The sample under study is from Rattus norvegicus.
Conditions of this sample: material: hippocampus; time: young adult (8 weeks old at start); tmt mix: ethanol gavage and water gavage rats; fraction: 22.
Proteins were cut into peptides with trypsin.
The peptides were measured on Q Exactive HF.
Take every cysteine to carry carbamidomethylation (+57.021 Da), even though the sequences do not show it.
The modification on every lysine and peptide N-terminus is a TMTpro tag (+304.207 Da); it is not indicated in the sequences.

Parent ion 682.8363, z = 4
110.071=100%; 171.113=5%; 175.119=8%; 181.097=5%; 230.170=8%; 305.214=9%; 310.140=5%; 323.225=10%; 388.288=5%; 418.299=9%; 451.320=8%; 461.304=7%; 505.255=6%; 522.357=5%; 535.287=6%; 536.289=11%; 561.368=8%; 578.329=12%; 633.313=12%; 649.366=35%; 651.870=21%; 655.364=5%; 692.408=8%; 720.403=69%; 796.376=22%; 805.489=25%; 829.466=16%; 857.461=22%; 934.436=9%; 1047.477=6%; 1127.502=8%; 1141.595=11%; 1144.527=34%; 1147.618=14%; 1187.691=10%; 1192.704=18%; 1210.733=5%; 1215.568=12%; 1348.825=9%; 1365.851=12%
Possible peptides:
#1 ICAAHLPTESEAPNHYQAVCR (0.99)
Modifications: only the fixed ones
Elemental formula: C110[13C]7H183N33[15N]2O36S2
Theoretical neutral mass: 2727.3182 Da
Mass error: -0.8 ppm
Matched intensity: 64%
Cleavages seen: 12 of 20
Measured neutral mass: 2727.316 Da
Peaks accounted for: immonium H = 110.071, int. AV = 171.113, y1 = 175.119, tag ion = 305.214, b1 = 418.299, y4 = 505.255, b2 = 578.329, y5 = 633.313, b3 = 649.366, a4 = 692.408, b4 = 720.403, y6 = 796.376, a5 = 829.466, b5 = 857.461, y8 = 1047.477, y9-NH3 = 1127.502, y9 = 1144.527, y10 = 1215.568